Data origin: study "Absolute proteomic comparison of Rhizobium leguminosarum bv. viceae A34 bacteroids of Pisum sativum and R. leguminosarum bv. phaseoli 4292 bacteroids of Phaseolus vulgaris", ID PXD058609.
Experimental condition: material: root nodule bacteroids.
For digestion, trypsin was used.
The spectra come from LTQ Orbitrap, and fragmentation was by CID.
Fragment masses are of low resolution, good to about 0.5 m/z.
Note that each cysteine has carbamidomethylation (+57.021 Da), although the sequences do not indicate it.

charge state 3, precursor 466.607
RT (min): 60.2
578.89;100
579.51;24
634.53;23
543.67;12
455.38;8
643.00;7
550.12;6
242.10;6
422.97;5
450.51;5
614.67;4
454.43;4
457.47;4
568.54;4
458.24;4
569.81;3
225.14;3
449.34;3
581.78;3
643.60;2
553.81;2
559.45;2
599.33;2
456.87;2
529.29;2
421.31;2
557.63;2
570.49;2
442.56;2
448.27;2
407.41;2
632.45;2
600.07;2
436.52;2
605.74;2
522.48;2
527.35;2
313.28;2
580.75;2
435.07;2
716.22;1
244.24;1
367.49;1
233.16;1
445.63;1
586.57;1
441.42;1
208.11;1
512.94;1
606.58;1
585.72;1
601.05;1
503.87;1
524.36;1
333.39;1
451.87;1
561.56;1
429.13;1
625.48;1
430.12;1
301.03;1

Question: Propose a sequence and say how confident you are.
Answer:
1. LQAADLEKAITPK 0.99

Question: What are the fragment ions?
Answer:
b2-17 225.14
b2 242.10
y8^2 450.51
y5 529.29
y10^2 543.67
y11^2 578.89
y12^2 643.00

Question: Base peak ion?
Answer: m/z 578.89 is identified as y11^2, representing the last 11 residues (AADLEKAITPK), charge 2+.

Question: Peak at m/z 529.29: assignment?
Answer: m/z 529.29, ion y5, the last 5 residues (AITPK), charge 1+.

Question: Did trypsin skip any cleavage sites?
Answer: It contains 1, located after K8.